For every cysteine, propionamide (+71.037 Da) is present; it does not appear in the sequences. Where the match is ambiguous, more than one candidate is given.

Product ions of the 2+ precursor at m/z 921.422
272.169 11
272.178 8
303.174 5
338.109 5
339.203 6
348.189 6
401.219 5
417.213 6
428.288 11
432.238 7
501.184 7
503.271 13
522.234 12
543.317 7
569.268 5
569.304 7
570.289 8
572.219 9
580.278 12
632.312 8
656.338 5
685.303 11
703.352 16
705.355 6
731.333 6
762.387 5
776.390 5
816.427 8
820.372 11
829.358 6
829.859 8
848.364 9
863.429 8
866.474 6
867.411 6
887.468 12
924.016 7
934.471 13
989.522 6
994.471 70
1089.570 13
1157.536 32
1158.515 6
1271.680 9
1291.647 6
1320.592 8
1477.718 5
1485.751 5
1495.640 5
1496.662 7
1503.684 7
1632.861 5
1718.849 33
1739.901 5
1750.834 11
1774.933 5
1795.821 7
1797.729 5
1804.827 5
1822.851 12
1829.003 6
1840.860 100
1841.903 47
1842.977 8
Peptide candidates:
1. ALYCYYPDTEEIYK: 90%
Monoisotopic mass: 1840.8230 Da
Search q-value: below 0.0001
Taxon: Homo sapiens
Neutral mass: 1840.829 Da
Order taken from the database: A1-L2, P7-K14
Assignments: 994.471: y8, 1157.536: y9, 1320.592: y10, 829.358: y12(2+), 348.189: b3, 522.234: b4, 685.303: b5, 848.364: b6, 820.372: a6, 572.219: internal PDTEE, 829.859: y12(2+) M+1

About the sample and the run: The specimen is from Homo sapiens. Experimental condition: material: cerebral cortex; clinical group: chronic traumatic encephalopathy; extract: sarkosyl-insoluble fraction. The proteins had been digested by trypsin. Measured on timsTOF Pro.